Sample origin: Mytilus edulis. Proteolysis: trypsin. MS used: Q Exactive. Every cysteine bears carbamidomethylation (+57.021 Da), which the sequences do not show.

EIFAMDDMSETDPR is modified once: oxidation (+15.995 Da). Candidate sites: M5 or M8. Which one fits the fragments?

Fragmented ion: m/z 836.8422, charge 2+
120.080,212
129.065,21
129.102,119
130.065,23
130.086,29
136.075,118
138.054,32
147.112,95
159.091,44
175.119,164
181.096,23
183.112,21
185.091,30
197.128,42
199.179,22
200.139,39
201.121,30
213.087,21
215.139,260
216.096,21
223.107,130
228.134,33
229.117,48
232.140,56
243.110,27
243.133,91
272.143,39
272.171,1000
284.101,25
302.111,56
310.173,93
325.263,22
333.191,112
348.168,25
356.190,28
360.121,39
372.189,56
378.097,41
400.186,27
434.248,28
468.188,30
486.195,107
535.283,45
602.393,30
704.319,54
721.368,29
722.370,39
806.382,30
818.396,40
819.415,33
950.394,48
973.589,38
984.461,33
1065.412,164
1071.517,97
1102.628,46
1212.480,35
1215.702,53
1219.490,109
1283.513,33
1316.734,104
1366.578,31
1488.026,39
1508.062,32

It sits on M5: EIFAM(+15.99)DDMSETDPR. ion(s): y8 at 950.394 and y9 at 1065.412 | fits: M5 | does not fit: M8.

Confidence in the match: 99%
Labelled peaks: y1 = 175.119; y2 = 272.171; y6 = 704.319; y8 = 950.394; y9 = 1065.412; b2 = 243.133; y11-CH4SO = 1219.490; b3-H2O = 372.189; a2 = 215.139; int. DP-CO = 185.091; int. DP = 213.087; int. M(+15.99)DD = 378.097; imm F = 120.080